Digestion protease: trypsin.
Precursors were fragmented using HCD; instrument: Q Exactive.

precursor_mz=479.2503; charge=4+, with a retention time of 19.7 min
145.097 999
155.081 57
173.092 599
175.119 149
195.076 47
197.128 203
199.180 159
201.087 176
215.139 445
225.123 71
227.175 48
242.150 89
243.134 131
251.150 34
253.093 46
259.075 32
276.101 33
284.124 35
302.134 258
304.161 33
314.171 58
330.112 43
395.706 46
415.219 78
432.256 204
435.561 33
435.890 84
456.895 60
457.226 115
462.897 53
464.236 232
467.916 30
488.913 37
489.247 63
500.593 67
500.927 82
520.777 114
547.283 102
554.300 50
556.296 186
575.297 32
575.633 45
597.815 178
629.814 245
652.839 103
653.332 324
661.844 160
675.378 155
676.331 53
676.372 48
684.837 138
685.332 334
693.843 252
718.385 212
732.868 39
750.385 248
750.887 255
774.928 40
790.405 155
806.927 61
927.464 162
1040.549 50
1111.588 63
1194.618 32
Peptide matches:
1) TAEIIQM[Oxidation]ALHDKDREK, 99%
PTMs: oxidation on M7; Theoretical neutral mass: 1912.9677 Da; Precursor neutral mass: 1912.972 Da; Residues whose order the peaks leave open: T1-A2, R14-K16
Matched peaks: 432.256 -> y3 +REK | 547.283 -> y4 +D | 675.378 -> y5 +K | 790.405 -> y6 +D | 395.706 -> y6²⁺ | 927.464 -> y7 +H | 464.236 -> y7²⁺ | 1040.549 -> y8 +L | 520.777 -> y8²⁺ | 1111.588 -> y9 +A | 556.296 -> y9²⁺ | 629.814 -> y10²⁺ +M[Oxidation] | 693.843 -> y11²⁺ +Q | 462.897 -> y11³⁺ | 750.385 -> y12²⁺ +I | 500.593 -> y12³⁺ | 806.927 -> y13²⁺ +I | 173.092 -> b2 +TA | 302.134 -> b3 +E | 415.219 -> b4 +I | 1194.618 -> y10-CH4SO | 597.815 -> y10-CH4SO²⁺ | 661.844 -> y11-CH4SO²⁺ | 684.837 -> y11-H2O²⁺ | 685.332 -> y11-NH3²⁺ | 718.385 -> y12-CH4SO²⁺ | 774.928 -> y13-CH4SO²⁺ | 155.081 -> b2-H2O | 284.124 -> b3-H2O | 145.097 -> a2 | 199.180 -> internal-II-CO | 201.087 -> internal-AE | 215.139 -> internal-EI-CO | 225.123 -> internal-EI-H2O | 227.175 -> internal-II | 242.150 -> internal-IQ | 243.134 -> internal-EI | 251.150 -> internal-LH | 253.093 -> internal-HD | 276.101 -> internal-QM[Oxidation] | 314.171 -> internal-AEI | 500.927 -> y12³⁺ 13C | 750.887 -> y12²⁺ 13C